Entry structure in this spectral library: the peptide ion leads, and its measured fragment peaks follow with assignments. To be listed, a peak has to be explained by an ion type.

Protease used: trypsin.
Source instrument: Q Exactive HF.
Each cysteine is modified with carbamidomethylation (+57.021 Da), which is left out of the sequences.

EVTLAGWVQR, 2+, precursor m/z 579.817
84.045	7	immonium E-H2O
86.097	100	immonium L/I
101.071	7	immonium Q
102.055	9	a1
157.133	5	int(LA-CO)
158.092	4	y1-NH3
159.091	11	immonium W
175.119	27	y1
185.127	6	int(LA)
187.144	36	int(TL-CO)
197.128	4	int(TL-H2O)
201.123	55	a2
211.107	11	b2-H2O
215.139	14	int(TL)
228.135	5	int(VQ)
229.118	15	b2
312.155	22	b3-H2O
330.166	10	b3
385.217	4	y3-NH3
402.245	9	y3
425.240	5	b4-H2O
588.327	6	y4
645.346	44	y5
716.383	59	y6
829.469	15	y7
930.516	26	y8
Chance of being right: 99%

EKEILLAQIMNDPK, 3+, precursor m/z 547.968
129.102	52	y1-H2O
130.086	10	y1-NH3
147.112	35	y1
200.101	7	int(AQ)
226.154	13	y2-H2O
240.133	14	b2-H2O
243.133	10	int(EI)
244.165	100	y2
387.186	6	b3
473.235	10	y4
482.260	10	b4-H2O
595.341	11	b5-H2O
604.271	28	y5
717.357	12	y6
916.465	7	y8
Chance of being right: 99%

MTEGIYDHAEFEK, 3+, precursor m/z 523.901
110.072	34	immonium H
120.081	100	immonium F
129.102	65	y1-H2O
130.086	44	y1-NH3
136.076	86	immonium Y
147.113	66	y1
205.100	50	a2
215.085	23	b2-H2O
233.095	18	b2
258.145	26	y2-H2O
288.118	44	int(TEG)
380.685	17	y6++
423.224	17	y3
519.730	24	y8++
552.265	18	y4
604.780	14	y10++
623.302	30	y5
760.362	38	y6
875.390	29	y7
1038.451	39	y8
1208.558	15	y10
Chance of being right: 99%

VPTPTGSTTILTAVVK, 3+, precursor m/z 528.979
129.102	46	y1-H2O
130.086	32	y1-NH3
147.113	60	y1
169.134	18	a2
197.128	31	b2
246.181	55	y2
256.128	9	int(PTG)
268.165	35	int(LTA-H2O)
272.160	41	int(TAV)
286.176	15	int(LTA)
298.174	9	b3
343.159	10	int(PTGS)
345.250	23	y3
385.245	26	int(LTAV)
416.286	29	y4
517.335	72	y5
622.317	14	b7-H2O
630.418	100	y6
640.327	13	b7
723.365	20	b8-H2O
743.500	24	y7
824.415	36	b9-H2O
842.429	15	b9
Chance of being right: 99%